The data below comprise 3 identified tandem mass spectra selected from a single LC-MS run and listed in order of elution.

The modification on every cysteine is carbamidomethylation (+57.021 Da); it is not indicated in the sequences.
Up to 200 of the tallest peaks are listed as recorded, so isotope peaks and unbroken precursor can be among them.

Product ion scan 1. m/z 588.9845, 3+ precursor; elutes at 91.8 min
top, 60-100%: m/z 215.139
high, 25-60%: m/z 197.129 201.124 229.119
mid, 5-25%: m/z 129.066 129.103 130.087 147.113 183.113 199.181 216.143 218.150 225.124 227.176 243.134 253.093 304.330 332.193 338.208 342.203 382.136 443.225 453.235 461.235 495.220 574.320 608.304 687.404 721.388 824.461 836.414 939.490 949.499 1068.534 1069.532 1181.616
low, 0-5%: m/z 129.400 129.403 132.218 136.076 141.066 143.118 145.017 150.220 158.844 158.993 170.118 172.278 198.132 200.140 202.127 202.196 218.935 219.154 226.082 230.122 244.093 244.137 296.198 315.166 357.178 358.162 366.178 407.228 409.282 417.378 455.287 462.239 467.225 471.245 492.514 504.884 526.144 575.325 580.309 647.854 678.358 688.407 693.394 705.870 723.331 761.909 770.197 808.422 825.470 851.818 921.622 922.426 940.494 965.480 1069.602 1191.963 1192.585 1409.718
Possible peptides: {"EILDLLEDHLIENAK": "confident, 99%"}
Fragment ions: 215.139 (a(2)); 229.119 (internal-LD); 201.124 (y(2)-NH3); 129.103 (y(1)-H2O); 574.320 (y(5)); 243.134 (b(2)); 147.113 (y(1)); 1068.534 (y(9)); 687.404 (y(6)); 342.203 (internal-ILD); 461.235 (y(4)); 218.150 (y(2)); 939.490 (y(8)); 130.087 (y(1)-NH3); 199.181 (internal-IL-CO); 332.193 (y(3)); 824.461 (y(7)); 453.235 (b(4)-H2O); 227.176 (internal-IL); 495.220 (internal-LEDH); 253.093 (internal-DH); 225.124 (b(2)-H2O); 443.225 (y(4)-H2O); 382.136 (internal-EDH); 338.208 (b(3)-H2O); 216.143 (a(2) M+1); 1069.532 (y(9) M+1); 1181.616 (y(10)); 230.122 (internal-LD M+1); 366.178 (internal-DHL); 315.166 (y(3)-NH3); 471.245 (b(4)); 688.407 (y(6) M+1); 647.854 (y(11)++); 202.127 (y(2)-NH3 M+1); 825.470 (y(7) M+1); 358.162 (internal-LED); 940.494 (y(8) M+1); 761.909 (y(13)++); 244.137 (b(2) M+1); 455.287 (internal-ILDL); 200.140 (y(2)-H2O); 575.325 (y(5) M+1); 357.178 (internal-IEN); 226.082 (internal-EN-H2O); 244.093 (internal-EN); 1409.718 (y(12)); 219.154 (y(2) M+1); 462.239 (y(4) M+1)

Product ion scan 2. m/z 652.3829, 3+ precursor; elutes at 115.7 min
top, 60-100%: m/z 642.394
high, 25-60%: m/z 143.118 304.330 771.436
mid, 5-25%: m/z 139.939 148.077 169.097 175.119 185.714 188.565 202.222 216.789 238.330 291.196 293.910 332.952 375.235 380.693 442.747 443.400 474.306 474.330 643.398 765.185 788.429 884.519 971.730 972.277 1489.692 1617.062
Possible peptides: {"GLITQGLFQLLEPAVTVR": "fairly confident, 90%"}
Fragment ions: 642.394 (y(6)); 143.118 (a(2)); 771.436 (y(7)); 643.398 (y(6) M+1); 884.519 (y(8)); 474.306 (y(4)); 375.235 (y(3)); 175.119 (y(1)); 169.097 (internal-PA)

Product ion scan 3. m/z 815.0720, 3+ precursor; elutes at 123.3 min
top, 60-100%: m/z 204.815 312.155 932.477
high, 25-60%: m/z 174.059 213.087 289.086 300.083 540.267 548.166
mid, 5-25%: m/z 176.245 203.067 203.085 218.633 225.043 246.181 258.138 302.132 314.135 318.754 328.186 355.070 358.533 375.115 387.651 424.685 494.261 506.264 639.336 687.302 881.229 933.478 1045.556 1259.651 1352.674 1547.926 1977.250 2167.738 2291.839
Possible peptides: {"[+42.0106]-MDSDGIVPDVIDVLPTDIMEVK": "fairly confident, 90%"}
Fragment ions: 932.477 (y(8)); 312.155 (internal-VPD); 548.166 (b(5)); 540.267 (internal-PDVID); 174.059 (b(1)); 289.086 (b(2)); 375.115 (internal-DSDG); 1259.651 (y(11)); 246.181 (y(2)); 1045.556 (y(9)); 639.336 (internal-PDVIDV); 314.135 (internal-PTD); 506.264 (y(4)); 328.186 (internal-DVI); 687.302 (internal-PTDIME); 933.478 (y(8) M+1)

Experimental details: The protease here was trypsin. The mass spectrometer was Q Exactive.